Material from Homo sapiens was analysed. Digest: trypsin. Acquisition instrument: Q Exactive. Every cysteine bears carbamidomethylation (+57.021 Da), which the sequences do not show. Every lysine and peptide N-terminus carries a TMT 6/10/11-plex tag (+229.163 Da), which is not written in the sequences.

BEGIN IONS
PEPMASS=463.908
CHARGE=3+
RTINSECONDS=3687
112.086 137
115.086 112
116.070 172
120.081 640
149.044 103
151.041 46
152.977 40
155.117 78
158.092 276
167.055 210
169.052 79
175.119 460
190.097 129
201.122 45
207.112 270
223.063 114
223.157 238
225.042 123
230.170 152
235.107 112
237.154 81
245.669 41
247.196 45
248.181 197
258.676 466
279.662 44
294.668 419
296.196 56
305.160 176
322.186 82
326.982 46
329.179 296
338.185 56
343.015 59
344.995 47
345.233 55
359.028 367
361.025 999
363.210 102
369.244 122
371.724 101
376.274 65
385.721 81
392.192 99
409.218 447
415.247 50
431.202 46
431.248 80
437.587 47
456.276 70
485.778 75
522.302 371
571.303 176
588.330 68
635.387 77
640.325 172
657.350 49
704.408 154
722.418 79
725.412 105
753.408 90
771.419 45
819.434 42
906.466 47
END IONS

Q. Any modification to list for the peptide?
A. Yes. Modification entry: phosphorylation on S4.

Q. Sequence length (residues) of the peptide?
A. Residue count: 9.

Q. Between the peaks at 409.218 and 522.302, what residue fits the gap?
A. The match is leucine or isoleucine (L/I): gap 113.084, residue mass 113.084.

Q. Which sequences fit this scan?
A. RSDS[+79.9663]LLSFR
Reliability: high

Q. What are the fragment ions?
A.
mz,ion
112.086,imm R-NH3
120.081,imm F
158.092,y1-NH3
175.119,y1
201.122,internal LS
207.112,internal SF-CO
230.170,tag ion
235.107,internal SF
237.154,b2²⁺
294.668,b3²⁺
305.160,y2-NH3
322.186,y2
329.179,b4-H3PO4²⁺
385.721,b5-H3PO4²⁺
392.192,y3-NH3
409.218,y3
431.248,precursor-H3PO4³⁺
456.276,b2-NH3
485.778,b7-H3PO4²⁺
522.302,y4
571.303,b3-NH3
588.330,b3
635.387,y5
657.350,b4-H3PO4
704.408,y6-H3PO4
819.434,y7-H3PO4
906.466,y8-H3PO4